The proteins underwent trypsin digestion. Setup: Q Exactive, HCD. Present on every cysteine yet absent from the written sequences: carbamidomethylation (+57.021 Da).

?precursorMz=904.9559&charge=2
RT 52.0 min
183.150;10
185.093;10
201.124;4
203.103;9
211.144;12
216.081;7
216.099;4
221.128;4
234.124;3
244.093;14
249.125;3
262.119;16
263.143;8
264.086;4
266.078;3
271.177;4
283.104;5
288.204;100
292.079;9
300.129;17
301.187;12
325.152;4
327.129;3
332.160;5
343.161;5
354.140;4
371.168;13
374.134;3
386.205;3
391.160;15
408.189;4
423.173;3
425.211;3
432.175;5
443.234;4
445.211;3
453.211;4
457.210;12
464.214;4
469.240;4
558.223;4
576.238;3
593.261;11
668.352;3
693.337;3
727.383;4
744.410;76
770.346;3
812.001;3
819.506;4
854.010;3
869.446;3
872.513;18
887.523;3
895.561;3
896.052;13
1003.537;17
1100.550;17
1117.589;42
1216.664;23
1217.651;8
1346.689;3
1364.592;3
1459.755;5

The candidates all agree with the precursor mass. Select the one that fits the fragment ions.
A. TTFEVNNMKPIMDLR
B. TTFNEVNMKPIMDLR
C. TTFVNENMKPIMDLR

TTFNEVNMKPIMDLR, option B. Ion types: b and y; matched: 7 for A, 10 for B and 7 for C.

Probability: 99%
Ion assignments: internal PI-CO 183.150, b2-H2O 185.093, b2 203.103, internal PI 211.144, internal NE-CO 216.099, internal TF-CO 221.128, internal FN-CO 234.124, internal NE 244.093, internal TF 249.125, internal FN 262.119, y2-NH3 271.177, y2 288.204, internal NEV-H2O 325.152, b3-H2O 332.160, internal NEV 343.161, y3-NH3 386.205, internal FNE 391.160, internal PIMD 457.210, b4 464.214, b5-NH3 576.238, b5 593.261, y6-NH3 727.383, y6 744.410, y7 872.513, y8 1003.537, y9-NH3 1100.550, y9 1117.589, y10 1216.664, y12 1459.755